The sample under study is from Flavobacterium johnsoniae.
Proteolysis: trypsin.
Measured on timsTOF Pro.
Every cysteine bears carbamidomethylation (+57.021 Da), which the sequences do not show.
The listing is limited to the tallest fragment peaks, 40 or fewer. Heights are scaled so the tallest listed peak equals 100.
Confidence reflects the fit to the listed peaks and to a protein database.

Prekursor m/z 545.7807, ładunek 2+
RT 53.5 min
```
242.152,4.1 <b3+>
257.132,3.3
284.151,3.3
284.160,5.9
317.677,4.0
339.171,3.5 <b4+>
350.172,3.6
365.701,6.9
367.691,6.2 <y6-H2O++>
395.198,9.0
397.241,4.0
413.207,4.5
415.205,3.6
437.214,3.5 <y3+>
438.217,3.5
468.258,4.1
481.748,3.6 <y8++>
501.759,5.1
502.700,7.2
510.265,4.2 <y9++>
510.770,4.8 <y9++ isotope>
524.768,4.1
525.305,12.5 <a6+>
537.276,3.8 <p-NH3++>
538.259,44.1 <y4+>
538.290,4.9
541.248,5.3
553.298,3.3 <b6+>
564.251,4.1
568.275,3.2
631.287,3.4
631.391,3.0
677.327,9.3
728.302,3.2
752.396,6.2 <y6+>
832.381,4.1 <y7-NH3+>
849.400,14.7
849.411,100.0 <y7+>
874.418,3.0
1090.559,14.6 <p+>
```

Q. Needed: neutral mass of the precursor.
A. In daltons, 1089.547, from (m/z − 1.00728) × 2.

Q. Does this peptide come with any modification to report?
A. Yes. Mods: dehydration on D4.

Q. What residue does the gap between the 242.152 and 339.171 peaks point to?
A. Taking the difference yields 97.019, in agreement with aspartate (D) with dehydration, residue mass 97.016.

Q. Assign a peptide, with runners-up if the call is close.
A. AGID[-18.0106]TITFDR
Confidence in the match: 0.90
Could also be: none

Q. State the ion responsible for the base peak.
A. The ion observed at m/z 849.411 is y7+. It represents the last 7 residues (DTITFDR), charge 1+.

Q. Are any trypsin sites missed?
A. No, none.

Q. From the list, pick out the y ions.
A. y3, y4, y6, y7, y8 and y9.